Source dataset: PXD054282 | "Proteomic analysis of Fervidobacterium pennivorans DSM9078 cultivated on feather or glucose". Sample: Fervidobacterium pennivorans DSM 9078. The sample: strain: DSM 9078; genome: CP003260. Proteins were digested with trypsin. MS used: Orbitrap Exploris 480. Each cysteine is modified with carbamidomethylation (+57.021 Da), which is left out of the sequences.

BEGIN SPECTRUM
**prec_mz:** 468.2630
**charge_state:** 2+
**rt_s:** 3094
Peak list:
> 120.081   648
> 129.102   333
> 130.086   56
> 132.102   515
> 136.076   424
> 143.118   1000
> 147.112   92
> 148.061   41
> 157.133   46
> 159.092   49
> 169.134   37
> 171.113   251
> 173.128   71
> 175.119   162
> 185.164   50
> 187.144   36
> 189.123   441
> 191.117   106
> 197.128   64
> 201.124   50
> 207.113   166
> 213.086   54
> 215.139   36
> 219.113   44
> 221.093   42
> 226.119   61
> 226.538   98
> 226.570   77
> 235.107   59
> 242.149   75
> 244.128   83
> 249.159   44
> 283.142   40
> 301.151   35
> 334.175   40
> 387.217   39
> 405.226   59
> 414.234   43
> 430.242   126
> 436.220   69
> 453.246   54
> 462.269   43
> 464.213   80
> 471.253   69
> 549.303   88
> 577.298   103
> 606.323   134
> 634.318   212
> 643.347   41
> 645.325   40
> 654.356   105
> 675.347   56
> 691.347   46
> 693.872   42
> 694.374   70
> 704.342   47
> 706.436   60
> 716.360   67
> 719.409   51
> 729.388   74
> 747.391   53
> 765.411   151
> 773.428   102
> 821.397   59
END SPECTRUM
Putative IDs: {"AVDKGYIGL": 0.99}
Modified residues: none; Elemental formula: C43H70N10O13; Calculated mass: 934.5124 Da; Explained intensity: 49%; Cleavages seen: 6 of 8; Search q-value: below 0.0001; Protein: (E)-4-hydroxy-3-methyl-but-2-enyl pyrophosphate reductase (Ferpe_1885, H9UEJ1); Protein's organism: Fervidobacterium pennivorans; Neutral mass: 934.511 Da; Specificity: one end was not made by the enzyme; Order not fixed by the main ion series: A1-V2, D3-K4
Peak labels: y1 (132.102) | y2 (189.123) | y7 (765.411) | b2 (171.113) | b4 (414.234) | b5 (471.253) | b6 (634.318) | b5-H2O (453.246) | b7-H2O (729.388) | a2 (143.118) | a6 (606.323) | int. GY (221.093) | int. DK (244.128) | int. DKG (301.151) | int. GYI (334.175) | int. KGYI (462.269) | int. DKGY (464.213) | imm(Y) (136.076)